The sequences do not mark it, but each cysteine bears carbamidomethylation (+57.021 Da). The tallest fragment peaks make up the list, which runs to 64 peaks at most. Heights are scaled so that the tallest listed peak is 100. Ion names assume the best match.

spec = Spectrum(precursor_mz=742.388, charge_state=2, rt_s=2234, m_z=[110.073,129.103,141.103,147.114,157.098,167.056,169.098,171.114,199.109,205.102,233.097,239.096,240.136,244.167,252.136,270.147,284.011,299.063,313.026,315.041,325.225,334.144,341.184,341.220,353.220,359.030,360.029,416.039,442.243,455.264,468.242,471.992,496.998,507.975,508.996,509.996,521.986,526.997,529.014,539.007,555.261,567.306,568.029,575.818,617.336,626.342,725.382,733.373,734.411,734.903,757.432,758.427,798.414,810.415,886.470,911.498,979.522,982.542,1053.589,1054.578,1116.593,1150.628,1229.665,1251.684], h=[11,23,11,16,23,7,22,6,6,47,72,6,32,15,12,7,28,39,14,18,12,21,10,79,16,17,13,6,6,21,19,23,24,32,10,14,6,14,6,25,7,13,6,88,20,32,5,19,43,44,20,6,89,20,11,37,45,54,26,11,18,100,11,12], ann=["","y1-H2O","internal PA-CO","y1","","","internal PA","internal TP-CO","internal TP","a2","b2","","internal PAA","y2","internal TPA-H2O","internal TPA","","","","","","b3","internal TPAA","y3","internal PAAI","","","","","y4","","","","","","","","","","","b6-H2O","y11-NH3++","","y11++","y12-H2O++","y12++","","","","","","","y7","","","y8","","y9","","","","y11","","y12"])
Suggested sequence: TMTPAAISQQNPPK
Reliability: 0.99
Not ruled out: none
Molecular formula: C63H106N18O21S
Theoretical neutral mass: 1482.7501 Da
Share of listed intensity explained: 57%
Protein match: F-box-like/WD repeat-containing protein TBL1Y (TBL1Y, Q9BQ87)
Location: 123-136
Protein's organism: Homo sapiens
Order taken from the database: T1-M2, P4-A5, S8-Q10

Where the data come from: Species: Homo sapiens. Fragmentation | HCD.